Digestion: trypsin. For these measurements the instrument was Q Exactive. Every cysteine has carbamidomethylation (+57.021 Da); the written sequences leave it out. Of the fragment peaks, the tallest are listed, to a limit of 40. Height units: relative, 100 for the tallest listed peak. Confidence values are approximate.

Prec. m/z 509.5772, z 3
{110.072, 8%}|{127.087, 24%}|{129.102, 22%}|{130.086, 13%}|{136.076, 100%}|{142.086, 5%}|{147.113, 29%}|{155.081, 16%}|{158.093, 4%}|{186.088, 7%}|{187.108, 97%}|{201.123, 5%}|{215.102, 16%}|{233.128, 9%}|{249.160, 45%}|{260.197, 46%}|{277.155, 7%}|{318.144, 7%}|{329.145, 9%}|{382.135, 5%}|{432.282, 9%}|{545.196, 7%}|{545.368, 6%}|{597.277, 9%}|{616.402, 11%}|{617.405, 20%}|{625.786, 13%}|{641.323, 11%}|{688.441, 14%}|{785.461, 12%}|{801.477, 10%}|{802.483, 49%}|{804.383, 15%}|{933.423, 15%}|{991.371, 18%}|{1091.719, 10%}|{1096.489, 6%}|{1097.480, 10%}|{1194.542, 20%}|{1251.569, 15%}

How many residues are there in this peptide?
Residue count: 12.

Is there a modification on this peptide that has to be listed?
No, none.

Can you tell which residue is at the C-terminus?
Lysine (K)

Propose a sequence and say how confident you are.
LYGPYEYHEDIK (99%)

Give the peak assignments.
147.113 → y1+ +K
260.197 → y2+ +I
641.323 → y5+ +HED
804.383 → y6+ +Y
933.423 → y7+ +E
1096.489 → y8+ +Y
597.277 → y9++ +P
625.786 → y10++ +G
277.155 → b2+ +LY
129.102 → y1-H2O+
130.086 → y1-NH3+
249.160 → a2+
127.087 → GP-CO internal
155.081 → GP internal
318.144 → YGP internal
382.135 → HED internal
545.196 → YHED internal
110.072 → Imm-H
136.076 → Imm-Y

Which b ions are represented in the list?
b2.